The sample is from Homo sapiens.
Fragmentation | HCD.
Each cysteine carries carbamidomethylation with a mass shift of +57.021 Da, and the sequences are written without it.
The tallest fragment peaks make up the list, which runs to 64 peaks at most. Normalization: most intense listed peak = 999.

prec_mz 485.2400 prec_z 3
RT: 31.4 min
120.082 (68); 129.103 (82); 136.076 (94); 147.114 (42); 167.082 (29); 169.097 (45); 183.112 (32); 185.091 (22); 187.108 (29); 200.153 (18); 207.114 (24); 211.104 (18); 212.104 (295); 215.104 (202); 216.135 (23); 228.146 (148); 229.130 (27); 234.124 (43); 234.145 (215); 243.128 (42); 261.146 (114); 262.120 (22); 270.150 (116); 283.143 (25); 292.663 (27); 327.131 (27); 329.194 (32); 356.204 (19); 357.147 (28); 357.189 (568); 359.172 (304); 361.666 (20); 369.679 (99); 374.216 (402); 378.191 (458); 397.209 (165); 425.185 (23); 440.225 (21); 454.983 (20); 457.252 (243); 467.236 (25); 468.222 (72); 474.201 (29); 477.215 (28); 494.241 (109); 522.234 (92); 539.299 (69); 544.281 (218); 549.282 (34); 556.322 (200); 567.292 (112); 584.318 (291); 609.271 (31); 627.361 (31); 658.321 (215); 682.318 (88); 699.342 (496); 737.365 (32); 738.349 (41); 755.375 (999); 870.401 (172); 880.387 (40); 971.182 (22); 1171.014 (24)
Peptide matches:
  RAEQVDPNFYSK (99%)
Modified residues: none
Molecular formula: C64H96N18O21
Theoretical neutral mass: 1452.6997 Da
Precursor error: -1.1 ppm
Intensity explained: 80%
Bonds covered: 10 of 11
Protein: Regulator of microtubule dynamics protein 1 (RMDN1, Q96DB5)
Location: 250-261
Annotation: 120.082 immonium F; 129.103 y1-H2O; 136.076 immonium Y; 147.114 y1; 187.108 internal-VD-CO; 200.153 a2; 212.104 internal-PN; 215.104 internal-VD; 216.135 y2-H2O; 228.146 b2; 234.124 b4-H2O^2; 234.145 y2; 243.128 b4^2; 262.120 internal-NF; 292.663 b5^2; 327.131 internal-DPN; 329.194 a3; 357.189 b3; 359.172 internal-PNF; 369.679 y6-NH3^2; 378.191 y6^2; 397.209 y3; 425.185 internal-NFY; 467.236 b4-H2O; 468.222 b4-NH3; 474.201 internal-DPNF; 522.234 internal-PNFY; 544.281 y4; 556.322 a5; 567.292 b5-NH3; 584.318 b5; 609.271 internal-PNFYS; 658.321 y5; 682.318 b6-NH3; 699.342 b6; 737.365 y6-H2O; 738.349 y6-NH3; 755.375 y6; 870.401 y7